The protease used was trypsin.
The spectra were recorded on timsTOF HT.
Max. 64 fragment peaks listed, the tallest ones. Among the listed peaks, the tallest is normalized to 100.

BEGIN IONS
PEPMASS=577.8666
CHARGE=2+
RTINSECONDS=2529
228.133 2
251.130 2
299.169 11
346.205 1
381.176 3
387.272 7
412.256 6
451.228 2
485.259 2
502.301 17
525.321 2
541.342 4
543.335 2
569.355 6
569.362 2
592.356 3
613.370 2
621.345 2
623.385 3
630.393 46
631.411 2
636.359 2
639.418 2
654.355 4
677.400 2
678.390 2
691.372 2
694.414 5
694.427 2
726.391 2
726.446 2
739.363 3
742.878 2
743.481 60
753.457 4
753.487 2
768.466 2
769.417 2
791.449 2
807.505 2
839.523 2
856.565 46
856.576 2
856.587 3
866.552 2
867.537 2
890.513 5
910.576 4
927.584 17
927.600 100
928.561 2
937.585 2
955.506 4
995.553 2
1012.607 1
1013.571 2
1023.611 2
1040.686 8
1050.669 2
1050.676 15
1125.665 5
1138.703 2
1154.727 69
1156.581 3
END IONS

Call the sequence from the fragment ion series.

At charge 2+, a precursor m/z of 577.8666 gives a neutral mass of 1153.719 Da.

y ions in order from the C-terminus, measured from water plus a proton (19.018):
y(n) 387.272: +368.254 = a gap, not read here
y(n) 502.301: +115.029 = D
y(n) 630.393: +128.092 = K
y(n) 743.481: +113.088 = L/I
y(n) 856.565: +113.084 = L/I
y(n) 927.600: +71.035 = A
y(n) 1040.686: +113.086 = L/I
Last y -> MH+ (whole peptide): 114.04 = N

b ladder as read from the N-terminus, with a proton (1.007) as the base:
b2 228.133: +227.126 = a gap (could be A + R, or L/I + N, or Q + V, in either order)
b3 299.169: +71.036 = A
b4 412.256: +113.087 = L/I
b(n) 768.466: +356.210 = a gap, not read here
b(n) 867.537: +99.071 = V
Between the last b ion and the whole peptide (MH+ - H2O): 269.18 = a gap (could be L/I + R, in either order)

These singly charged ions give only part of the sequence: NLALLKDV<gap 269.18>. Each L may be isoleucine.

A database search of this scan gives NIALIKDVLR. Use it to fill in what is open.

LR weighs 269.185, for the gap of 269.18.
Total: 1153.718 Da calculated, 1153.719 Da from the precursor.

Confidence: 0.99
Fragment annotation: 387.272 y(3), 502.301 y(4), 630.393 y(5), 743.481 y(6), 856.565 y(7), 927.600 y(8), 1040.686 y(9), 228.133 b(2), 299.169 b(3), 412.256 b(4), 768.466 b(7), 867.537 b(8), 613.370 y(5)-17, 726.446 y(6)-17, 910.576 y(8)-17, 569.355 prec-17^2, 1154.727 prec